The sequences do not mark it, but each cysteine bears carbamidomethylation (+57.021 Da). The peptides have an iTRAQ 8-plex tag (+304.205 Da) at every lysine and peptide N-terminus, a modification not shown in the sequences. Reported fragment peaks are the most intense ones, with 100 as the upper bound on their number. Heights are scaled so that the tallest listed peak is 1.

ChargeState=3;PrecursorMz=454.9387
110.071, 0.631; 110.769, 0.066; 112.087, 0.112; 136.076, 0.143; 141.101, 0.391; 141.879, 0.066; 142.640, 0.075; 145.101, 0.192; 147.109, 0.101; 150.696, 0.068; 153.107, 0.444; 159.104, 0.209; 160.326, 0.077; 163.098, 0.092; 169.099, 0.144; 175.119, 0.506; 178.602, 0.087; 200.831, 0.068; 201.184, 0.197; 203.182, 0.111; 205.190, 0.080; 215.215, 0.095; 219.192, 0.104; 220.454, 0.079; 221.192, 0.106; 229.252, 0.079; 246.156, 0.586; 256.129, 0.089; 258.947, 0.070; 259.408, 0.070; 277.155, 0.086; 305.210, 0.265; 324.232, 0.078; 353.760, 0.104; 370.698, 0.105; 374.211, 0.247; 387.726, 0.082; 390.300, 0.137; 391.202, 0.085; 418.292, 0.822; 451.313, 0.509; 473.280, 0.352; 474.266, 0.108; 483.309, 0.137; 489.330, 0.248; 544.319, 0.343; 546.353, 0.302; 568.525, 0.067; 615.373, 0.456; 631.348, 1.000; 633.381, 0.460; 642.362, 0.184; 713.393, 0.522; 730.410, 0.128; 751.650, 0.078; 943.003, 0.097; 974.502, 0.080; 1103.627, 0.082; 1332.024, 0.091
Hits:
1. LAGSVSAVQAR (0.99)
Mods: only the fixed ones | Formula: C51[13C]7H103N18[15N]O18 | Mass error: +0.7 ppm | Intensity explained: 52% | Backbone bonds with an ion: 10 of 10 | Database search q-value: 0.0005 | Source protein: Uncharacterized protein (PTTT1_LOCUS17553, A0A8J9TJQ0) | Protein's organism: Phaeodactylum tricornutum | Precursor neutral mass: 1361.794 Da
Assignments: 175.12 (y(1) +R), 246.16 (y(2) +A), 374.21 (y(3) +Q), 473.28 (y(4) +V), 544.32 (y(5) +A), 631.35 (y(6) +S), 730.41 (y(7) +V), 418.29 (b(1) +L), 489.33 (b(2) +A), 546.35 (b(3) +G), 633.38 (b(4) +S), 713.39 (y(7)-NH3), 615.37 (b(4)-H2O), 390.30 (a(1)), 112.09 (imm R-NH3), 305.21 (tag ion)

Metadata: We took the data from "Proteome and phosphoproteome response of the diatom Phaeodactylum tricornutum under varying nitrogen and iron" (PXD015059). Derived from Phaeodactylum tricornutum. Experimental condition: material: cells. The protease used was trypsin. The instrument used was LTQ Orbitrap Velos.